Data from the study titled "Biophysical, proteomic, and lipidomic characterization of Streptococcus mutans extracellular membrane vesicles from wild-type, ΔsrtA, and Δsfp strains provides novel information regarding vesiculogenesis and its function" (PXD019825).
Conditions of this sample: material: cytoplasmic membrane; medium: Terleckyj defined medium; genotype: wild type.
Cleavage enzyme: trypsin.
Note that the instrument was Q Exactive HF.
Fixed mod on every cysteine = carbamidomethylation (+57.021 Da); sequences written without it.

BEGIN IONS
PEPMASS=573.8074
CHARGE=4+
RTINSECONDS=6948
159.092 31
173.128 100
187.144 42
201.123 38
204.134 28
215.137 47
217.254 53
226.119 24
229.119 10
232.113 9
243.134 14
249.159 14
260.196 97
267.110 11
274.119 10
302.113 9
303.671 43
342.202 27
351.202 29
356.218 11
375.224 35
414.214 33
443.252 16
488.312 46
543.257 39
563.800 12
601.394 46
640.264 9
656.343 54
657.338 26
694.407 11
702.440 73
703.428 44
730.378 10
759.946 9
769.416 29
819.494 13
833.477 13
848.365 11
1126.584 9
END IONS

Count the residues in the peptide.
18 amino acid residues.

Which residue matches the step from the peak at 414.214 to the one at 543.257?
Observed difference: 129.043. Matching residue: glutamate (E). Residue mass: 129.043.

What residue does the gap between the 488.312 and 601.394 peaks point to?
The separation is 113.082, consistent with leucine or isoleucine (L/I) at residue mass 113.084.

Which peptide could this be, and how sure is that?
LYHELINKDWFMTLIDLK
Estimated probability: 99%

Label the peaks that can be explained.
260.196 [y2+]; 375.224 [y3+]; 488.312 [y4+]; 601.394 [y5+]; 702.440 [y6+]; 833.477 [y7+]; 414.214 [b3+]; 543.257 [b4+]; 656.343 [b5+]; 769.416 [b6+]; 1126.584 [b9+]; 563.800 [b9++]; 730.378 [b11++]; 249.159 [a2+]; 187.144 [int. TL-CO]; 201.123 [int. ID-CO]; 215.137 [int. TL]; 229.119 [int. ID]; 243.134 [int. EL]; 267.110 [int. HE]; 274.119 [int. DW-CO]; 302.113 [int. DW]; 342.202 [int. LID]; 356.218 [int. ELI]; 443.252 [int. TLID]; 159.092 [Imm-W]

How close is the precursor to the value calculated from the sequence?
Theoretical m/z = 573.8079, thus error = -0.8 ppm.

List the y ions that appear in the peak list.
y2, y3, y4, y5, y6 and y7.